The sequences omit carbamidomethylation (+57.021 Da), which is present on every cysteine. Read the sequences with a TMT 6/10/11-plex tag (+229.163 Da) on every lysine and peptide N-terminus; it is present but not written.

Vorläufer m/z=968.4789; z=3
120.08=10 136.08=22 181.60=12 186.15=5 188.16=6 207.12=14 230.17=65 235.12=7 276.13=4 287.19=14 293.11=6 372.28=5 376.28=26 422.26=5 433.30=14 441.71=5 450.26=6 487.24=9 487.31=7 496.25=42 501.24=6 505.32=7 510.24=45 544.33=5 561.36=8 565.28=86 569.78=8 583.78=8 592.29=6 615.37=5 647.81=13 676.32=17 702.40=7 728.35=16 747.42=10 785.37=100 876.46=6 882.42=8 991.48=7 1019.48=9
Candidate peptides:
1) GYDYGPHFQGVYEATLEGEQGK [0.99]
Mods: only the fixed ones
Precursor mass error: -1.1 ppm
Matched intensity: 81%
Bond coverage: 15 of 21
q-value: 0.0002
Species: Rattus norvegicus
Measured neutral mass: 2902.415 Da
Peak identities: y(1) = 376.28, y(2) = 433.30, y(3) = 561.36, y(5) = 747.42, y(6) = 876.46, b(1) = 287.19, b(2) = 450.26, b(3) = 565.28, b(4) = 728.35, b(5) = 785.37, b(6) = 882.42, b(7) = 1019.48, b(7)++ = 510.24, b(8)++ = 583.78, b(9)++ = 647.81, b(10)++ = 676.32, y(3)-NH3 = 544.33, b(7)-H2O++ = 501.24, a(2) = 422.26, a(7) = 991.48, int PH-CO = 207.12, int PH = 235.12, int FQ = 276.13, int YE = 293.11, immonium F = 120.08, immonium Y = 136.08, tag ion = 230.17

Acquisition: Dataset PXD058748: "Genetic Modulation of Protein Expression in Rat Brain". The specimen is from Rattus norvegicus. Recorded for this sample: material: whole brain. The peptides come from proteins digested with trypsin. The peptide ions were fragmented by HCD; the mass spectrometer was Orbitrap Fusion.